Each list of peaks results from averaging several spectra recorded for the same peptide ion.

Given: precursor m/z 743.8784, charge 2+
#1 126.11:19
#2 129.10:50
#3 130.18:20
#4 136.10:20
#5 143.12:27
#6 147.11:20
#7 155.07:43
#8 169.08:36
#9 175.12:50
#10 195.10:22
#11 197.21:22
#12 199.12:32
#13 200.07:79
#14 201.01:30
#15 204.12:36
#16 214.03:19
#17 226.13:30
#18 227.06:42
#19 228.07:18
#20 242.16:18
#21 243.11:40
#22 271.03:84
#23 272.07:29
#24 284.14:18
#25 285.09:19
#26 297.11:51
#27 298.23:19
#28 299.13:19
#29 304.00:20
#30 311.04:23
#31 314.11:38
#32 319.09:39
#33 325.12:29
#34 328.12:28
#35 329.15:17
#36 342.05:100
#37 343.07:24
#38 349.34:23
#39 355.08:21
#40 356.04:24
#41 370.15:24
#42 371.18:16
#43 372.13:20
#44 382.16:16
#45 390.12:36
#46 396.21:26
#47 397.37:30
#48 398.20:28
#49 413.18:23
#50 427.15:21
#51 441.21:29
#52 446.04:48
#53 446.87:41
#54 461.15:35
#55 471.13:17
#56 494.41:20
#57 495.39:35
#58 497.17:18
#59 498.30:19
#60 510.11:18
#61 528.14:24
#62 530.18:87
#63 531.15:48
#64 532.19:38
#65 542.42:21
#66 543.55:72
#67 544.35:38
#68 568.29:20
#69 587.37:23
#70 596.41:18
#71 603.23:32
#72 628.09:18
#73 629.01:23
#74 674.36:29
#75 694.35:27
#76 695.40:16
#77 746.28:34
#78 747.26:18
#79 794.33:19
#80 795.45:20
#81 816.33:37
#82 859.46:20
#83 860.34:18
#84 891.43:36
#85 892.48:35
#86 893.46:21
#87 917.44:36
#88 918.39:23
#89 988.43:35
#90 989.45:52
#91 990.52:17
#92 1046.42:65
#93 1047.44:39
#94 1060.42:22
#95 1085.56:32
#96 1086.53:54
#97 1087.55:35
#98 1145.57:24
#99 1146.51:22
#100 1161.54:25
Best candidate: AGAAAVETAAAAAAAN(+0.98)GK
Match confidence: firm, 99%
Formula: C61H103N19O24; Calculated mass: 1485.7423 Da; Intensity explained: 30%; Backbone bonds with an ion: 13 of 17; Order taken from the database: A1-A3
Assignments: y1 (147.11); y2 (204.12); y3 (319.09); y4 (390.12); y5 (461.15); y7 (603.23); y8 (674.36); y10 (816.33); y11 (917.44); y12 (1046.42); y13 (1145.57); b3 (200.07); b4 (271.03); b5 (342.05); b6 (441.21); y4-18 (372.13); a4 (243.11); a5 (314.11); a6 (413.18); b2 or y1-18 (129.10); y11 isotope (918.39); y12 isotope (1047.44)

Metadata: The sample derives from Zea mays. Fragmentation technique: HCD. Fragment m/z values are accurate only to about 0.5.